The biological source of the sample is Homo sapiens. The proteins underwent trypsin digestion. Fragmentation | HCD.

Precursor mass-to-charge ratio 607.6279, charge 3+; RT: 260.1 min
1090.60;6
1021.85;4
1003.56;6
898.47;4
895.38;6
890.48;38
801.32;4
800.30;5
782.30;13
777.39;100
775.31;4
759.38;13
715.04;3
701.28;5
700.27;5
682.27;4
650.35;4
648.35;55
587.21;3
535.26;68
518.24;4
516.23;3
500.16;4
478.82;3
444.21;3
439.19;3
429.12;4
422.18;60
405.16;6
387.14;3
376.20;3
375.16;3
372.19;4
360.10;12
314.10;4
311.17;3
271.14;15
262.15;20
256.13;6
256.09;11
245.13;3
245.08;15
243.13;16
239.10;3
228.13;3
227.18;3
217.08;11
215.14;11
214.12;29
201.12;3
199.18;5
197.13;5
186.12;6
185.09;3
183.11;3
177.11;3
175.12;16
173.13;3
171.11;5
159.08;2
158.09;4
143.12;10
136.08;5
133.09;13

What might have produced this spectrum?
(carb)-GLGTDEDSLIEIIC(cam)SR [confident]

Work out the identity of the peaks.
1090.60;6 [y9]
1021.85;4 [?]
1003.56;6 [y8]
898.47;4 [?]
895.38;6 [?]
890.48;38 [y7]
801.32;4 [?]
800.30;5 [?]
782.30;13 [?]
777.39;100 [y6]
775.31;4 [?]
759.38;13 [y6-H2O]
715.04;3 [?]
701.28;5 [?]
700.27;5 [?]
682.27;4 [?]
650.35;4 [?]
648.35;55 [y5]
587.21;3 [?]
535.26;68 [y4]
518.24;4 [y4-NH3]
516.23;3 [?]
500.16;4 [?]
478.82;3 [?]
444.21;3 [?]
439.19;3 [?]
429.12;4 [?]
422.18;60 [y3]
405.16;6 [y3-NH3]
387.14;3 [?]
376.20;3 [?]
375.16;3 [?]
372.19;4 [b4]
360.10;12 [DED internal]
314.10;4 [?]
311.17;3 [?]
271.14;15 [b3]
262.15;20 [y2]
256.13;6 [?]
256.09;11 [?]
245.13;3 [y2-NH3]
245.08;15 [DE internal]
243.13;16 [IE internal]
239.10;3 [?]
228.13;3 [?]
227.18;3 [LI internal]
217.08;11 [TD internal]
215.14;11 [IE-CO internal]
214.12;29 [b2]
201.12;3 [SL internal]
199.18;5 [LI-CO internal]
197.13;5 [?]
186.12;6 [a2]
185.09;3 [?]
183.11;3 [SL-H2O internal]
177.11;3 [?]
175.12;16 [y1]
173.13;3 [SL-CO internal]
171.11;5 [LG internal]
159.08;2 [GT internal]
158.09;4 [y1-NH3]
143.12;10 [LG-CO internal]
136.08;5 [?]
133.09;13 [?]

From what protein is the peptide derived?
Annexin A2 (ANXA2, P07355), residues 120 to 135 (other genes whose proteins hold it: 1).

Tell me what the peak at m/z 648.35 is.
Ion y5 is the peak at m/z 648.35: the last 5 residues (IICSR), charge 1+.